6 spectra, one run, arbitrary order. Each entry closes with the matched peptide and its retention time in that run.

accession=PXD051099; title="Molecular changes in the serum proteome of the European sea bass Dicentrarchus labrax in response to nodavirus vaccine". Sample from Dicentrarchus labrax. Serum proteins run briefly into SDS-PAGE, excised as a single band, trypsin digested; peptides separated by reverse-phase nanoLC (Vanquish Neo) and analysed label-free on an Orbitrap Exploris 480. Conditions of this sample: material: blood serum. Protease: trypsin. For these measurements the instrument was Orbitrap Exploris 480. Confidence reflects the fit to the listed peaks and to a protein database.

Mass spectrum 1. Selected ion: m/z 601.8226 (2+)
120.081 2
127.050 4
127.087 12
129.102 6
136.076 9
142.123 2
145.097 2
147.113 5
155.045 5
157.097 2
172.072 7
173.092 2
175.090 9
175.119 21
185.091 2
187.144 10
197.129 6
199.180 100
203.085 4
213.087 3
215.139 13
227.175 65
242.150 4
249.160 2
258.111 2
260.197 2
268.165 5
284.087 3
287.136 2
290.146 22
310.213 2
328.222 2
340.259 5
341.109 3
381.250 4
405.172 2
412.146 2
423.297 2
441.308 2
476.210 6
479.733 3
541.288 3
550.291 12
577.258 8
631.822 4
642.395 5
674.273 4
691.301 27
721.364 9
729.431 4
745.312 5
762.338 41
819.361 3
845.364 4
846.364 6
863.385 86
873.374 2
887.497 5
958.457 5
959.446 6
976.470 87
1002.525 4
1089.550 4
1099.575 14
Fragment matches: 199.180 is a2, 976.470 is y9, 863.385 is y8, 227.175 is b2, 762.338 is y7, 691.301 is y6, 290.146 is y2, 175.119 is y1, 215.139 is int. IT, 187.144 is int. IT-28, 577.258 is y5, 846.364 is y8-17, 959.446 is y9-17, 197.129 is int. IT-18, 476.210 is y4, 745.312 is y7-17, 958.457 is y9-18, 340.259 is b3, 1089.550 is y10, 674.273 is y6-17, 479.733 is y9-18^2+, 173.092 is int. TA, 405.172 is y3, 441.308 is b4, 423.297 is b4-18, 310.213 is int. IIT-18, 328.222 is int. IIT, 145.097 is int. TA-28, 287.136 is int. TAN
Putative IDs:
1) LIITANTADDR: 99%
Probably co-isolated: GNEGALYPDGTSPELKR/3 at m/z 601.97, with 172.072 is b2, 642.395 is y5, 887.497 is y8, 1002.525 is y9, 1099.575 is y10
RT: 37.2 min

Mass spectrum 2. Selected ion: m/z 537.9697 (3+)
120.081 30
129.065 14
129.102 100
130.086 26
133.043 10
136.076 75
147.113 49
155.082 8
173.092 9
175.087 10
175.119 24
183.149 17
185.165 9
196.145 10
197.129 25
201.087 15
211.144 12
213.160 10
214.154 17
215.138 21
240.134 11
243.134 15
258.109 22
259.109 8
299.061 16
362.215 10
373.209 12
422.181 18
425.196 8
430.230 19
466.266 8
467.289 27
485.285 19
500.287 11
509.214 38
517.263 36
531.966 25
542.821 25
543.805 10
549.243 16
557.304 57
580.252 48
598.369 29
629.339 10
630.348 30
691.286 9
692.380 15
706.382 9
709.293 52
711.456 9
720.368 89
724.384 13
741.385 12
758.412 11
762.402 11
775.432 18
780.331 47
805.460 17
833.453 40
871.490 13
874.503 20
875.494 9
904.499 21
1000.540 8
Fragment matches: 129.102 is y1-18, 147.113 is y1, 517.263 is y5, 630.348 is y6, 130.086 is y1-17, 531.966 is precursor-18^3+, 430.230 is y4, 214.154 is a2, 724.384 is b6-17, 871.490 is y8, 741.385 is y7-17, 373.209 is y3, 758.412 is y7, 629.339 is y11^2+, 1000.540 is y9, 466.266 is b4-18
Putative IDs:
1) QLLEKELQLSGPEK: 99%
Probably co-isolated: RALSEYLAEASSC[Carbamidomethyl]R/3 at m/z 538.26, with 175.119 is y1, 422.181 is y3, 509.214 is y4, 557.304 is b5, 580.252 is y5, 709.293 is y6, 720.368 is b6, 780.331 is y7, 833.453 is b7
RT: 47.4 min

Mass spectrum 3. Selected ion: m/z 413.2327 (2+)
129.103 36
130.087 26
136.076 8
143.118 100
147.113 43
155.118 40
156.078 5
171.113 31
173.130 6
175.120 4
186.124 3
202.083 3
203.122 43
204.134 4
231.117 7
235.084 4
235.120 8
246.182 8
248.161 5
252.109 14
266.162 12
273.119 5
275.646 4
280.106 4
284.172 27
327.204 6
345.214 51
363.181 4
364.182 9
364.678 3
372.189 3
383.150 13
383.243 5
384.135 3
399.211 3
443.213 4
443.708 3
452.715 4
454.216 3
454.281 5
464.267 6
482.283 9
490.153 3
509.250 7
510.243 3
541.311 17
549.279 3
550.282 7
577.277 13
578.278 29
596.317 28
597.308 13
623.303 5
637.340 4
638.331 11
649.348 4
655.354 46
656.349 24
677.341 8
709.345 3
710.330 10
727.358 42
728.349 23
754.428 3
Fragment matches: 143.118 is a2, 655.354 is y6, 147.113 is y1, 129.103 is y1-18, 171.113 is b2, 284.172 is y2, 130.087 is y1-17, 541.311 is y5, 266.162 is y2-18, 638.331 is y6-17, 383.243 is y3, 454.281 is y4, 273.119 is int. NSA, 637.340 is y6-18, 372.189 is b4, 754.428 is y7
Putative IDs:
1) AVNSAVHK: 99%
RT: 13.0 min

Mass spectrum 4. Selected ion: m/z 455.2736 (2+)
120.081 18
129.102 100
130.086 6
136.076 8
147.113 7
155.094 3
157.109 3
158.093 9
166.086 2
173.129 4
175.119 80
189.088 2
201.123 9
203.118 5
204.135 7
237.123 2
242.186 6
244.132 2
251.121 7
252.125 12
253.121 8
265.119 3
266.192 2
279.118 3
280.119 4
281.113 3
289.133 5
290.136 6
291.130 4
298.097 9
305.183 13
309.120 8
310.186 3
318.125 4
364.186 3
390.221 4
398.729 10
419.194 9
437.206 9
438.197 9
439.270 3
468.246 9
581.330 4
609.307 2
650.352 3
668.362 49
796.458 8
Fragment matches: 129.102 is y1-18, 668.362 is y6, 305.183 is y3, 398.729 is y7^2+, 468.246 is y4, 136.076 is Y immonium, 796.458 is y7, 147.113 is y1, 204.135 is y2, 242.186 is b2, 130.086 is y1-17, 390.221 is y7-17^2+, 581.330 is y5, 364.186 is int. SLY, 650.352 is y6-18
Putative IDs:
1) LKSLYTGK: 99%
RT: 20.3 min

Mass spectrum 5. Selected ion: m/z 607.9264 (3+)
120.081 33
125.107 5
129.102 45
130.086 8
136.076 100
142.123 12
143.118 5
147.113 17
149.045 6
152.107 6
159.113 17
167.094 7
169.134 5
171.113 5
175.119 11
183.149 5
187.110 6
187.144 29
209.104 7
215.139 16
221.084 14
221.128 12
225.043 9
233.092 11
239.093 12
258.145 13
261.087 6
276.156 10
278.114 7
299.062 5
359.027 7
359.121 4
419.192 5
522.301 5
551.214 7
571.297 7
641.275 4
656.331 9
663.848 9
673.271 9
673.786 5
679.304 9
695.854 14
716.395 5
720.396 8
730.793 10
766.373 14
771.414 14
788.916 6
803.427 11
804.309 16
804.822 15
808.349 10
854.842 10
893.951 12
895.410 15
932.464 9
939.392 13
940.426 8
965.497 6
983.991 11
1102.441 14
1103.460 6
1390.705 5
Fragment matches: 136.076 is Y immonium, 129.102 is y1-18, 120.081 is F immonium, 187.144 is a2, 147.113 is y1, 215.139 is b2, 804.309 is y12^2+, 1102.441 is y8, 258.145 is y2-18, 939.392 is y7, 854.842 is y13^2+, 808.349 is y6, 276.156 is y2, 730.793 is y11^2+, 673.271 is y10^2+, 679.304 is y5, 130.086 is y1-17, 551.214 is y4, 359.121 is int. DDQ
Putative IDs:
1) LTFDDQYMEKC[Carbamidomethyl]DEK: 99%
RT: 44.7 min

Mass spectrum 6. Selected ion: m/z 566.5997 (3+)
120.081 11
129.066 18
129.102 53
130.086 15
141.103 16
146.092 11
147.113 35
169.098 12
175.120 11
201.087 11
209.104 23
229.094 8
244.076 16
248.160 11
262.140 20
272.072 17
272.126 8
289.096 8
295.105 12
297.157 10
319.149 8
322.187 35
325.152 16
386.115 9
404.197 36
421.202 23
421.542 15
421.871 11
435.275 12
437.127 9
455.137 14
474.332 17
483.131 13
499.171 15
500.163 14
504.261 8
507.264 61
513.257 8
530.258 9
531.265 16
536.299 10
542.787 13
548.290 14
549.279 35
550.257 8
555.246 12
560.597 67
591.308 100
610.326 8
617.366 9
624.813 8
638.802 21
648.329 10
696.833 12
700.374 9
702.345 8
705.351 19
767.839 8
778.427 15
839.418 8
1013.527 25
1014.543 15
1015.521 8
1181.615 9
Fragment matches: 591.308 is y11^2+, 560.597 is precursor-18^3+, 507.264 is y9^2+, 129.102 is y1-18, 404.197 is y3, 147.113 is y1, 1013.527 is y9, 638.802 is b12-18^2+, 705.351 is y13^2+, 272.072 is b2-17, 141.103 is int. PA-28, 130.086 is y1-17, 499.171 is b4-18, 500.163 is b4-17, 542.787 is y10^2+, 169.098 is int. PA, 696.833 is y13-17^2+, 648.329 is y12^2+, 1181.615 is y11, 386.115 is b3-17, 767.839 is b14-17^2+, 289.096 is b2, 229.094 is int. NN
Putative IDs:
1) QC[Carbamidomethyl]NNPAPLRGGEPC[Carbamidomethyl]K: 99%
RT: 20.0 min